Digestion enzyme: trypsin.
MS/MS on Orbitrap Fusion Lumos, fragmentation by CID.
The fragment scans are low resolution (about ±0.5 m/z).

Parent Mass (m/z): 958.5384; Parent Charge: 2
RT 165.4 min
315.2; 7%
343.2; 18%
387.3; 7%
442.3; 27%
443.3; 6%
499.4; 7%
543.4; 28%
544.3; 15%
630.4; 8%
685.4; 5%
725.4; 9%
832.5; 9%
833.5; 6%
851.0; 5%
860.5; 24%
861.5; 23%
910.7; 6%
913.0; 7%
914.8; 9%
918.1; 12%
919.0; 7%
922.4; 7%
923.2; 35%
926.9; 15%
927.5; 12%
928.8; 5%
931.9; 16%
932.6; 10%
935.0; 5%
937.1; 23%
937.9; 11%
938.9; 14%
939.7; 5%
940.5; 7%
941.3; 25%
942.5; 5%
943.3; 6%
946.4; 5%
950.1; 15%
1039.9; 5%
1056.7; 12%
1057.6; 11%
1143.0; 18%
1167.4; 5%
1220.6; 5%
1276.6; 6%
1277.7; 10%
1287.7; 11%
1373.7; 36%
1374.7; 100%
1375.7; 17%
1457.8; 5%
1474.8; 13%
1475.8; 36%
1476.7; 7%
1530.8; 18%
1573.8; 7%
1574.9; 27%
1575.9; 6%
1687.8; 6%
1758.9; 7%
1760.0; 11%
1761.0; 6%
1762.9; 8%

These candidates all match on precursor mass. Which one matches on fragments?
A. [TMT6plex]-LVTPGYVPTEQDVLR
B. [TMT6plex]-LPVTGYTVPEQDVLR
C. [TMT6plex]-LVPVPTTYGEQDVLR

Result: A, [TMT6plex]-LVTPGYVPTEQDVLR.

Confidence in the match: 0.99
Fragment assignments:
| m/z | ion |
|---|---|
| 1373.7 | y12 |
| 543.4 | b3 |
| 442.3 | b2 |
| 860.5 | b6 or y7 |
| 343.2 | b1 |
| 1474.8 | y13 |
| 1056.7 | b8 or y9 |
| 832.5 | a6 |
| 630.4 | y5 |
| 387.3 | y3 |
| 1573.8 | y14 |
| 315.2 | a1 |
| 940.5 | y8-NH3 |
| 443.3 | b2 isotope |
| 1276.6 | y11 |
| 1457.8 | y13-NH3 |